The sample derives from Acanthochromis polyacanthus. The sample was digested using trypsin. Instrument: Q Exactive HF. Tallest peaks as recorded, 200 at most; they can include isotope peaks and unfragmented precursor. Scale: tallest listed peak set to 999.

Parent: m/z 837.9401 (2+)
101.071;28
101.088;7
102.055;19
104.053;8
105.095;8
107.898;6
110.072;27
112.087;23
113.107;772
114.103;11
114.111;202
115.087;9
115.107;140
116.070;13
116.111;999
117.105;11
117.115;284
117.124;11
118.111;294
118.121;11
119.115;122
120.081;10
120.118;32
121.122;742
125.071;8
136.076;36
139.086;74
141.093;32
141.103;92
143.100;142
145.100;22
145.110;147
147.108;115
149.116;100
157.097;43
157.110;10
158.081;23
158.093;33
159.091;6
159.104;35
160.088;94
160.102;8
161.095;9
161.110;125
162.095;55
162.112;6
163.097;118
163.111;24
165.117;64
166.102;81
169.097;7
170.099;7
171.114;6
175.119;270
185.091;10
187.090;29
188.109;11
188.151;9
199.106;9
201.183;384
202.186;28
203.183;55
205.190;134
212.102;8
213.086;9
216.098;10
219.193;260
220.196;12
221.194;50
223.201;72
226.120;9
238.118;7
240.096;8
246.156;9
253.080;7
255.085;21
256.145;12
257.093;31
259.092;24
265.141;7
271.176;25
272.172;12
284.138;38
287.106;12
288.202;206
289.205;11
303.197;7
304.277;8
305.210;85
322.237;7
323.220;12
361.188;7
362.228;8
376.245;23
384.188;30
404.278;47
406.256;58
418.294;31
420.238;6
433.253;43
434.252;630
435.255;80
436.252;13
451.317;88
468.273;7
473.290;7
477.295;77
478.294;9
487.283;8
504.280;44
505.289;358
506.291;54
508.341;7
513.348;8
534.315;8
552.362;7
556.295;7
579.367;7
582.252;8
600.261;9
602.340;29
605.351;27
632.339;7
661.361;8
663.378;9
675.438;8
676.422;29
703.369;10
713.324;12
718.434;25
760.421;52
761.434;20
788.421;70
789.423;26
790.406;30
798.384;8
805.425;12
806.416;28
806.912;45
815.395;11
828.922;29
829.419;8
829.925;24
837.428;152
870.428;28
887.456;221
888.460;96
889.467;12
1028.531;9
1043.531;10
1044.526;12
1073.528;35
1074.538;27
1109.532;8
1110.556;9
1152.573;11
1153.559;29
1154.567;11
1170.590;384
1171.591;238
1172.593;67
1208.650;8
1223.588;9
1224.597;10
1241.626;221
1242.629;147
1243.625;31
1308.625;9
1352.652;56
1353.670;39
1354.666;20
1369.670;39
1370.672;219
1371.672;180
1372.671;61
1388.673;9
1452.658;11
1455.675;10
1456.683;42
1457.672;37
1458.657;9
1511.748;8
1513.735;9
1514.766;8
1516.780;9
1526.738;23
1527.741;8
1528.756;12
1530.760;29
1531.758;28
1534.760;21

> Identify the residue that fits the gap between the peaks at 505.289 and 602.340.
The difference is 97.051, which corresponds to proline (P), residue mass 97.053.

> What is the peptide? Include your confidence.
(itraq8)-EAPWPSAQSEIR (confidence 0.99)

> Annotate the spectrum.
101.071 (immonium Q) | 102.055 (immonium E) | 112.087 (immonium R-NH3) | 113.107 (tag reporter) | 114.103 (tag reporter) | 114.111 (tag reporter) | 115.107 (tag reporter) | 116.111 (tag reporter) | 117.105 (tag reporter) | 117.115 (tag reporter) | 118.111 (tag reporter) | 118.121 (tag reporter) | 119.115 (tag reporter) | 120.118 (tag reporter) | 121.122 (tag reporter) | 141.103 (internal AP-CO) | 157.097 (internal PS-CO) | 157.110 (y1-H2O) | 158.093 (y1-NH3) | 159.091 (immonium W) | 169.097 (internal AP) | 175.119 (y1) | 185.091 (internal PS) | 216.098 (internal QS) | 256.145 (internal PW-CO) | 271.176 (y2-NH3) | 284.138 (internal PW) | 288.202 (y2) | 289.205 (y2 isotope) | 305.210 (cleaved tag) | 384.188 (internal PSAQ) | 406.256 (a1) | 434.252 (b1) | 435.255 (b1 isotope) | 477.295 (a2) | 478.294 (a2 isotope) | 487.283 (b2-H2O) | 504.280 (y4) | 505.289 (b2) | 506.291 (b2 isotope) | 600.261 (internal PSAQSE) | 602.340 (b3) | 632.339 (y5) | 703.369 (y6) | 788.421 (b4) | 789.423 (b4 isotope) | 790.406 (y7) | 828.922 (precursor-H2O^2+) | 829.419 (precursor-H2O^2+ isotope) | 870.428 (y8-NH3) | 887.456 (y8) | 888.460 (y8 isotope) | 889.467 (y8 2nd isotope) | 1043.531 (b7) | 1044.526 (b7 isotope) | 1073.528 (y9) | 1074.538 (y9 isotope) | 1152.573 (y10-H2O) | 1153.559 (y10-NH3) | 1154.567 (y10-NH3 isotope) | 1170.590 (y10) | 1171.591 (y10 isotope) | 1172.593 (y10 2nd isotope) | 1224.597 (y11-NH3) | 1241.626 (y11) | 1242.629 (y11 isotope) | 1243.625 (y11 2nd isotope) | 1369.670 (b10-H2O) | 1370.672 (b10-NH3) | 1371.672 (b10-NH3 isotope) | 1372.671 (b10-NH3 2nd isotope)

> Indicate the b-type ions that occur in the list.
b1, b2, b3, b4 and b7.

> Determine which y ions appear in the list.
y1, y2, y4, y5, y6, y7, y8, y9, y10 and y11.

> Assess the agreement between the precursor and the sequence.
m/z (calc) = 837.9413; error = -1.4 ppm.